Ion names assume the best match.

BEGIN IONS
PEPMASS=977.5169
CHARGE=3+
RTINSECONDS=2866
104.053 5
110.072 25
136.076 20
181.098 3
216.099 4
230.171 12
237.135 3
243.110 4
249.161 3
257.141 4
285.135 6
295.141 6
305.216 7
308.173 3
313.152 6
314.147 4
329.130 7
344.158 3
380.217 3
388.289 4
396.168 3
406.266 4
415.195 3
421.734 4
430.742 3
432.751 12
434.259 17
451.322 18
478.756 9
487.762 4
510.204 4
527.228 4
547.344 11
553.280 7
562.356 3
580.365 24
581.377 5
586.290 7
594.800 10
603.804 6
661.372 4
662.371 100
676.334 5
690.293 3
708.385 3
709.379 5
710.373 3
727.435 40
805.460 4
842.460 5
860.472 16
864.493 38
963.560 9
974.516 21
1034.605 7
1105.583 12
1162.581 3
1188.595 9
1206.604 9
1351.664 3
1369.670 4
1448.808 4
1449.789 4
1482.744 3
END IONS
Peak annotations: 451.322 is y1+ +K(tmtpro), 580.365 is y2+ +E, 727.435 is y3+ +F, 864.493 is y4+ +H, 432.751 is y4++, 963.560 is y5+ +V, 1034.605 is y6+ +A, 434.259 is b1+ +(tmtpro)-E, 547.344 is b2+ +L, 662.371 is b3+ +D, 860.472 is b5+ +PT, 974.516 is b6+ +N, 1206.604 is b8+ +MT, 1369.670 is b9+ +Y, 1482.744 is b10+ +I, 562.356 is y2-H2O+, 842.460 is b5-H2O+, 1188.595 is b8-H2O+, 1351.664 is b9-H2O+, 406.266 is a1+, 216.099 is internal TN, 237.135 is internal VH, 243.110 is internal NQ, 257.141 is internal HF-CO, 285.135 is internal HF, 295.141 is internal PTN-H2O, 308.173 is internal AVH, 313.152 is internal PTN, 314.147 is internal NQA, 344.158 is internal TNQ, 415.195 is internal TNQA, 510.204 is internal NMTY, 104.053 is immonium M, 110.072 is immonium H, 136.076 is immonium Y, 305.216 is whole tag
Match: (tmtpro)-ELDPTNMTYITNQAAVHFEK(tmtpro)
Est. probability: 99%
Next best: none
Modifications: a TMTpro tag on the N-terminus and a TMTpro tag on K20
Formula: C118[13C]14H206N28[15N]4O40S
Monoisotopic mass: 2929.5141 Da
Error: +5.0 ppm
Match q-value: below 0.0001
Source protein: Stress-induced-phosphoprotein 1 (Stip1, Q60864)
Protein positions: 253-272
Precursor neutral mass: 2929.529 Da
Order not shown by the fragments: P4-T5, M7-T8, T11-A14

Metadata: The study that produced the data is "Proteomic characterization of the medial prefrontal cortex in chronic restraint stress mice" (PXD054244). organism=Mus musculus. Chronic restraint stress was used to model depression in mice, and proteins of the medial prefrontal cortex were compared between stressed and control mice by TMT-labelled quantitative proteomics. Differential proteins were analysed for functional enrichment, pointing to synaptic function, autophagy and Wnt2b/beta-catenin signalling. The protein sample was treated with trypsin for digestion. Tandem mass spectra were obtained on Orbitrap Fusion Lumos.